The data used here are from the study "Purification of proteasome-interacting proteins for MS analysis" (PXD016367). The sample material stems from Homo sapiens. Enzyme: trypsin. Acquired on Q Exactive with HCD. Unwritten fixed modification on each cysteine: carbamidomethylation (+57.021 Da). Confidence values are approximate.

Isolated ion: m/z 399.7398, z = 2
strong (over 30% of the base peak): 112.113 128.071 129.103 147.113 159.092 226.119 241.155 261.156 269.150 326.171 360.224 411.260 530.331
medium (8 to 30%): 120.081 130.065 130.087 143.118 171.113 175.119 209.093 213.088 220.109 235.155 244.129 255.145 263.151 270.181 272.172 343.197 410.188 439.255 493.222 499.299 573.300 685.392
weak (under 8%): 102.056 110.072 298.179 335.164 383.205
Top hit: (+26.02)-LEGIVNK
Reliability: 85%
Theoretical neutral mass: 797.4647 Da
Intensity explained: 67%
Protein: 26S proteasome non-ATPase regulatory subunit 1 (PSMD1, Q99460)
Organism: Homo sapiens
Residues whose order the peaks leave open: L1-E2
Ions assigned:
m/z 147.11: y1 +K
m/z 261.16: y2 +N
m/z 360.22: y3 +V
m/z 530.33: y5 +GI
m/z 269.15: b2 +(+26.02)-LE
m/z 326.17: b3 +G
m/z 439.26: b4 +I
m/z 129.10: y1-H2O
m/z 130.09: y1-NH3
m/z 244.13: y2-NH3
m/z 343.20: y3-NH3
m/z 112.11: a1
m/z 241.16: a2
m/z 298.18: a3
m/z 411.26: a4
m/z 143.12: internal GI-CO
m/z 171.11: internal GI
m/z 270.18: internal GIV
m/z 102.06: immonium E